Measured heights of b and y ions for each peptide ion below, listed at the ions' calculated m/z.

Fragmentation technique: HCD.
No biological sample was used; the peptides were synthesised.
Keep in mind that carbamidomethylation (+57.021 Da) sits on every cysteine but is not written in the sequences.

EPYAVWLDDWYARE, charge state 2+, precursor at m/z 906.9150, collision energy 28
* 227.103;4.0 <b2>
* 304.162;7.0 <y2>
* 375.199;10.0 <y3>
* 390.166;3.0 <b3>
* 461.203;15.0 <b4>
* 538.262;10.0 <y4>
* 560.271;16.0 <b5>
* 627.283;2.0 <y9²⁺>
* 724.341;19.0 <y5>
* 746.351;6.0 <b6>
* 839.368;18.0 <y6>
* 842.394;5.0 <y13²⁺>
* 859.435;3.0 <b7>
* 954.395;39.0 <y7>
* 1067.479;50.0 <y8>
* 1089.489;1.0 <b9>
* 1253.559;100.0 <y9>
* 1352.627;26.0 <y10>
* 1423.664;10.0 <y11>
* 1586.727;4.0 <y12>

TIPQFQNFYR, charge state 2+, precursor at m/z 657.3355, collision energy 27
* 175.119;1.0 <y1>
* 215.139;4.0 <b2>
* 550.270;100.0 <y8²⁺>
* 599.294;2.0 <y4>
* 727.352;3.0 <y5>
* 874.421;13.0 <y6>
* 1002.479;3.0 <y7>
* 1099.532;19.0 <y8>

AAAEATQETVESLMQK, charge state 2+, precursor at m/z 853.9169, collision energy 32
* 143.081;85.0 <b2>
* 147.113;29.0 <y1>
* 214.119;89.0 <b3>
* 275.171;38.0 <y2>
* 343.161;77.0 <b4>
* 406.212;100.0 <y3>
* 414.198;19.0 <b5>
* 515.246;12.0 <b6>
* 519.296;32.0 <y4>
* 606.328;81.0 <y5>
* 643.305;11.0 <b7>
* 735.371;87.0 <y6>
* 772.347;13.0 <b8>
* 834.439;52.0 <y7>
* 873.395;6.0 <b9>
* 935.487;91.0 <y8>
* 1064.529;82.0 <y9>
* 1192.588;48.0 <y10>
* 1293.635;95.0 <y11>
* 1364.673;56.0 <y12>
* 1493.715;16.0 <y13>

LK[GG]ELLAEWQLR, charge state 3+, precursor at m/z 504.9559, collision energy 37
* 175.119;32.0 <y1>
* 243.140;6.0 <b3²⁺>
* 288.203;27.0 <y2>
* 301.674;2.0 <y4²⁺>
* 356.229;10.0 <b2>
* 416.262;49.0 <y3>
* 485.272;32.0 <b3>
* 598.356;39.0 <b4>
* 602.341;100.0 <y4>
* 711.440;17.0 <b5>
* 731.383;58.0 <y5>
* 782.477;8.0 <b6>
* 802.421;51.0 <y6>
* 915.505;4.0 <y7>

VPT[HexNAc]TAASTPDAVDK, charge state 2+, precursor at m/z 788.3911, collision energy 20
* 147.113;15.0 <y1>
* 262.140;53.0 <y2>
* 432.245;43.0 <y4>
* 501.255;45.0 <b3>
* 602.303;15.0 <b4>
* 644.325;71.0 <y6>
* 673.340;17.0 <b5>
* 738.857;100.0 <y13²⁺>
* 744.377;17.0 <b6>
* 745.373;37.0 <y7>
* 832.405;83.0 <y8>
* 903.442;98.0 <y9>
* 974.479;45.0 <y10>
* 1075.527;70.0 <y11>
* 1144.537;14.0 <b10>
* 1314.642;17.0 <b12>
* 1379.654;15.0 <y12>